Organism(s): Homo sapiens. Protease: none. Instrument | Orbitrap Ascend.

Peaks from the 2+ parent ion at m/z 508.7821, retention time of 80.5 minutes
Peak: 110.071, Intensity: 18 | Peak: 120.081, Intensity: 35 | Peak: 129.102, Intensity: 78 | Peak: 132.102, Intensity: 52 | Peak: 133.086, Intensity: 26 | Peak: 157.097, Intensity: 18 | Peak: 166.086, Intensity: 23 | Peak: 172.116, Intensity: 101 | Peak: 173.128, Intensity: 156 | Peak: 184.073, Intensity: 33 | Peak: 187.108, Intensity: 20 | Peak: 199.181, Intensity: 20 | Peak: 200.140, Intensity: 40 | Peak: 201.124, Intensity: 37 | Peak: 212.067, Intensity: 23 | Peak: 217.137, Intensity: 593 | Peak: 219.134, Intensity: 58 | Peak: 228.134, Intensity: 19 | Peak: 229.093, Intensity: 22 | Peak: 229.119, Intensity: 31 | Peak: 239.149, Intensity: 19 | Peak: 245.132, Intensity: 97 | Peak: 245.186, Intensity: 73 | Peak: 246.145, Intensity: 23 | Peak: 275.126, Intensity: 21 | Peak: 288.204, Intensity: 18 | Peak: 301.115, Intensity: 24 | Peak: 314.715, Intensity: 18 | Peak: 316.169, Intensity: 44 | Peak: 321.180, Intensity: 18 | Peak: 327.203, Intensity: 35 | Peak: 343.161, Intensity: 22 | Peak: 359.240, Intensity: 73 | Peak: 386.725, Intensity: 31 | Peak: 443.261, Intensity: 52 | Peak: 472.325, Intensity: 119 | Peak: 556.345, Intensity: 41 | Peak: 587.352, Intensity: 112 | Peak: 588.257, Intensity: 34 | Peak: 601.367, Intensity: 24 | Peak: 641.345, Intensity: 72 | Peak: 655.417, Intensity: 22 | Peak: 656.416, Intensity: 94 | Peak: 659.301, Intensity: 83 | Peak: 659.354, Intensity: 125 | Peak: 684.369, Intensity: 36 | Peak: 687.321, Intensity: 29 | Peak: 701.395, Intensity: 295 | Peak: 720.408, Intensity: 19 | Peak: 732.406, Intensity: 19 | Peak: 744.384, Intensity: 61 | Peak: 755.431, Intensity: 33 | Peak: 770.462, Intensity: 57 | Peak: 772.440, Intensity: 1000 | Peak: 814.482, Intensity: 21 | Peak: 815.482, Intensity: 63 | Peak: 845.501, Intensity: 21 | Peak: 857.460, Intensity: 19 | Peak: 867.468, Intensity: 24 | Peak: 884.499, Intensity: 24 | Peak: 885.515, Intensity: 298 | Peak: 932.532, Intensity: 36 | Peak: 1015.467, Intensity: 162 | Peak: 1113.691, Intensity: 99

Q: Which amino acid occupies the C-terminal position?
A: It is leucine or isoleucine (L/I).

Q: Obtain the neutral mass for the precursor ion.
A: With 1.00728 as the proton mass, (m/z − 1.00728) × 2 = 1015.550 Da.

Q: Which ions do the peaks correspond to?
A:
132.102,y1 +L
288.204,y2 +R
359.240,y3 +A
472.325,y4 +I
587.352,y5 +D
701.395,y6 +N
885.515,y8 +LA
443.261,y8(2+)
245.132,b2 +ML
316.169,b3 +A
684.369,y6-17
217.137,a2
201.124,int DI-28
229.119,int DI
301.115,int AND
343.161,int NDI

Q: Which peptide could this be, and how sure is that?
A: MLANDIARL (confidence 0.99)

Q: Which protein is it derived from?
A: EH domain-containing protein 1 (EHD1, Q9H4M9), residues 385 to 393.